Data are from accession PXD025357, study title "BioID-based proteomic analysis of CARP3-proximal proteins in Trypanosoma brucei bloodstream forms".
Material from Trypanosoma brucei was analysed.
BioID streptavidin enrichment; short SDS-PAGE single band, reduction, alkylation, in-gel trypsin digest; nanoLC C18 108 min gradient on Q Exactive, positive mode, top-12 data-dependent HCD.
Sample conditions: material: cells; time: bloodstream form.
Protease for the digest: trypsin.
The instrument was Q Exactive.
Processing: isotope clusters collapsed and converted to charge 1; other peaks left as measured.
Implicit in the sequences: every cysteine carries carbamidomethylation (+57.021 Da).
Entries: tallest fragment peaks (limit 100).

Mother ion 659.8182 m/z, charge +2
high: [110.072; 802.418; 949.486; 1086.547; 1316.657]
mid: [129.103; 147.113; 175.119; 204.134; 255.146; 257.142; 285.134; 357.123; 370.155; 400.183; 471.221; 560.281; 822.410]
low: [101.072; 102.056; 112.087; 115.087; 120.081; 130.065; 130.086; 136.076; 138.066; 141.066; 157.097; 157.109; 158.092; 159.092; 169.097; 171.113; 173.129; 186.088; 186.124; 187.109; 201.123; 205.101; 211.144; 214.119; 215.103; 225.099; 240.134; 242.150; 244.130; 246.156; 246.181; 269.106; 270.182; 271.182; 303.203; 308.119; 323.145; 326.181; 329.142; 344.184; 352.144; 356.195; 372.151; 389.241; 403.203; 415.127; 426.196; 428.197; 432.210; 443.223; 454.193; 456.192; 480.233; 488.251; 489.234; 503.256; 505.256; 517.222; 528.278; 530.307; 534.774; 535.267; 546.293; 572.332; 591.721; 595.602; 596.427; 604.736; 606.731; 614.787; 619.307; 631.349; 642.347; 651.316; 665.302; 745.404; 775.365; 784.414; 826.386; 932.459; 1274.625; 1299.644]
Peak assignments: 175.119 = y1, 530.307 = y6, 631.349 = y7, 745.404 = y8, 802.418 = y9, 949.486 = y10, 1086.547 = y11, 370.155 = b3, 517.222 = b4, 157.109 = y1-H2O, 158.092 = y1-NH3, 257.142 = y6-NH3^2, 784.414 = y9-H2O, 932.459 = y10-NH3, 534.774 = y11-H2O^2, 535.267 = y11-NH3^2, 352.144 = b3-H2O, 205.101 = a2, 171.113 = int(AV), 186.088 = int(GAG), 269.106 = int(MH), 285.134 = int(HF), 110.072 = imm(H), 112.087 = imm(R-NH3), 120.081 = imm(F)
Putative IDs: {"TMHFGNTGAGAVR": 0.99}
Mods: none; Monoisotopic mass: 1317.6248 Da; Precursor error: -2.2 ppm; Cleavages seen: 7 of 12; Protein match: Flagellar attachment zone protein 1 conserved domain-containing protein (1F7.250, Q586D0); Residues the ladder does not order: T1-M2, G8-V12